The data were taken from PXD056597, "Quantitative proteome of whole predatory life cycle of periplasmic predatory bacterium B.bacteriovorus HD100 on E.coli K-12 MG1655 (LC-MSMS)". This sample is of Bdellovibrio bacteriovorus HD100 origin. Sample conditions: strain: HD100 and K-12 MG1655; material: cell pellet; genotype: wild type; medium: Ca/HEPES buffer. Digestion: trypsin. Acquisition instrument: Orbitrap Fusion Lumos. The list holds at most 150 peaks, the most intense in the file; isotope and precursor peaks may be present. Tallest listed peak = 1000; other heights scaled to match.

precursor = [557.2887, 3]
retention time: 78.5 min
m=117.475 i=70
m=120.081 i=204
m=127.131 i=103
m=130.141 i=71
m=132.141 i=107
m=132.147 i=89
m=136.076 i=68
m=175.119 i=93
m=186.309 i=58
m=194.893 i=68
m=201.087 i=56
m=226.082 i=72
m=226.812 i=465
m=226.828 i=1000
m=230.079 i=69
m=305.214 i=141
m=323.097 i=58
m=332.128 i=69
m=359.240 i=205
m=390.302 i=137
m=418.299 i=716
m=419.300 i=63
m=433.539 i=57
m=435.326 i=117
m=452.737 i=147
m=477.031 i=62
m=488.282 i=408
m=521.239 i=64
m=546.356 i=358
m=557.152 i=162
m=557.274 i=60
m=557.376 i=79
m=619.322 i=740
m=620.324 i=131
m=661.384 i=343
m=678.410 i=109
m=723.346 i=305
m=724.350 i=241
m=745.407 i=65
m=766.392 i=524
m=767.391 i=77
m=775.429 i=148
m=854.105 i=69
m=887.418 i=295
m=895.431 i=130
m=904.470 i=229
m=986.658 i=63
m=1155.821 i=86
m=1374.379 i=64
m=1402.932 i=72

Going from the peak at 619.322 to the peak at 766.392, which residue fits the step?
Measured gap 147.070 versus residue mass 147.068: a match to phenylalanine (F).

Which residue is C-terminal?
It is arginine (R).

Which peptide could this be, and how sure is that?
  [+304.2071]-LQDNEFMEALR [secure]

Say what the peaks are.
- 175.119: y1
- 359.240: y3
- 488.282: y4
- 619.322: y5
- 766.392: y6
- 895.431: y7
- 418.299: b1
- 546.356: b2
- 661.384: b3
- 775.429: b4
- 904.470: b5
- 390.302: a1
- 201.087: EA internal
- 230.079: DN internal
- 332.128: MEA internal
- 120.081: immonium F
- 305.214: cleaved tag
- 127.131: reporter ion
- 130.141: reporter ion
- 132.141: reporter ion
- 132.147: reporter ion
- 419.300: b1 M+1
- 620.324: y5 M+1
- 767.391: y6 M+1

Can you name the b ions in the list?
b1, b2, b3, b4 and b5.

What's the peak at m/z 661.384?
For m/z 661.384, the assignment is b3: the first 3 residues (LQD), charge 1+.

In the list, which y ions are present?
y1, y3, y4, y5, y6 and y7.